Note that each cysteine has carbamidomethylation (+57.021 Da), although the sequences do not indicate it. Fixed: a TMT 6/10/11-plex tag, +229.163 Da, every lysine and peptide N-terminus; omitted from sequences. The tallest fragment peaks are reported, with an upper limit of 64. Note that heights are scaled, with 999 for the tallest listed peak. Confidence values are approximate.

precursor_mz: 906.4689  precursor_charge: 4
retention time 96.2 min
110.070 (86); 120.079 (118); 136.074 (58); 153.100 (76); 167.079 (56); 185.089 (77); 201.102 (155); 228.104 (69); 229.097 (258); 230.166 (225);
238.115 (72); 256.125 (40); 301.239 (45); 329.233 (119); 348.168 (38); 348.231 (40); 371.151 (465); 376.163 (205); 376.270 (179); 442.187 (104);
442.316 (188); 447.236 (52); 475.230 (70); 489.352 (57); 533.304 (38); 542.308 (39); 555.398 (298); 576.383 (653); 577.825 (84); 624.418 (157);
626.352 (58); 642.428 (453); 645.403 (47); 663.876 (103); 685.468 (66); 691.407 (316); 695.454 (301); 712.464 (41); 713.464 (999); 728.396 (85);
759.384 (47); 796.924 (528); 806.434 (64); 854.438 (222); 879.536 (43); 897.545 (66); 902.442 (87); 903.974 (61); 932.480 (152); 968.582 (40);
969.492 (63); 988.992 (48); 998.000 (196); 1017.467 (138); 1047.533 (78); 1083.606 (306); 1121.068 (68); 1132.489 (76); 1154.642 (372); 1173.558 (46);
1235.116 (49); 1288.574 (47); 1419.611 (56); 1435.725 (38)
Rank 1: VIISAPSADAPMFVMGVN(deam)HEKYDN(deam)SLK 0.99
Mods: deamidation on N18 and deamidation on N24 | Elemental formula: C154[13C]12H263N34[15N]3O48S2 | Explained intensity: 88% | Backbone bonds with an ion: 24 of 26 | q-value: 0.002 | Observed mass: 3621.846 Da | Residues whose order the peaks leave open: P6-S7, P11-M12
Peak annotations: 713.464 = b5 | 576.383 = y3 | 796.924 = y9++ | 371.151 = int. PSAD | 642.428 = b4 | 1154.642 = b10 | 691.407 = y4 | 1083.606 = b9 | 695.454 = b5-H2O | 555.398 = b3 | 229.097 = int. PM | 230.166 = intact tag | 854.438 = y10++ | 376.163 = int. PMF | 998.000 = y13++ | 442.316 = b2 | 376.270 = y1 | 624.418 = b4-H2O | 201.102 = int. PM-CO | 932.480 = y12++ | 329.233 = b1 | 120.079 = imm F | 442.187 = int. PSADA | 663.876 = y7++ | 110.070 = imm H | 728.396 = y8++ | 1047.533 = y14++ | 185.089 = int. PS | 238.115 = int. SAP-H2O | 475.230 = int. PMFV | 1121.068 = y15++ | 897.545 = b7 | 685.468 = a5 | 806.434 = y5 | 969.492 = y6 | 903.974 = y11++ | 136.074 = imm Y | 489.352 = y2 | 167.079 = int. PS-H2O | 1235.116 = y17++ | 988.992 = y13-H2O++ | 301.239 = a1 | 879.536 = b7-H2O | 256.125 = int. SAP | 968.582 = b8

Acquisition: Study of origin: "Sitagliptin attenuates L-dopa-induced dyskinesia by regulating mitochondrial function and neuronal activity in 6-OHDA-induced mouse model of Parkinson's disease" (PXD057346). Species of origin: Mus musculus. Protease: trypsin. Recorded with HCD fragmentation (instrument: Orbitrap Exploris 240).